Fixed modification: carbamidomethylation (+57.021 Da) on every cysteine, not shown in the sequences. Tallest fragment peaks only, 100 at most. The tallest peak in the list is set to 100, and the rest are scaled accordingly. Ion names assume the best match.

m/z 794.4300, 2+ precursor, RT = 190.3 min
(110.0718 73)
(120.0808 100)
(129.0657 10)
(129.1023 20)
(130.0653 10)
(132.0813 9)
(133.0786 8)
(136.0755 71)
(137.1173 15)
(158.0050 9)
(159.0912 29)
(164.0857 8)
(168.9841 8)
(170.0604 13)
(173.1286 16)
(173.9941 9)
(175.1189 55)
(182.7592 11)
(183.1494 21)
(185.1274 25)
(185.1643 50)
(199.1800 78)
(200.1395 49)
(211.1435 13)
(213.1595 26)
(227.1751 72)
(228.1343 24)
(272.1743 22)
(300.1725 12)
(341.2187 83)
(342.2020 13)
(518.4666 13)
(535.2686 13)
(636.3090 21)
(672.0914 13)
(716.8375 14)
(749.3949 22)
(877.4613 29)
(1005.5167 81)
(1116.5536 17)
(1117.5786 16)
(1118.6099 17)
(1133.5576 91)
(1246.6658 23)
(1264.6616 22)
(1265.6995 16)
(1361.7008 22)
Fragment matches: 175.1189: y_1 +R, 535.2686: y_4 +CSL, 636.3090: y_5 +T, 749.3949: y_6 +L, 877.4613: y_7 +Q, 1005.5167: y_8 +Q, 1133.5576: y_9 +Q, 1246.6658: y_10 +I, 1361.7008: y_11 +N[Deamidated], 227.1751: b_2 +LL, 342.2020: b_3 +N[Deamidated], 1116.5536: y_9-NH3, 199.1800: a_2
Candidate sequences:
1) LLN[Deamidated]IQQQLTCSLR: 98%
Mods: deamidation on N3; Elemental formula: C67H118N20O22S; Calculated monoisotopic mass: 1586.8450 Da; Precursor mass error: +0.3 ppm; Bonds covered: 9 of 12; Precursor neutral mass: 1586.845 Da

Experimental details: Sample source (organism): Homo sapiens. Experimental condition: material: eutopic endometrial stromal cells; method: SILAC spike-in standard, Q Exactive LC-MS/MS. Digested with trypsin. Fragmentation used: HCD.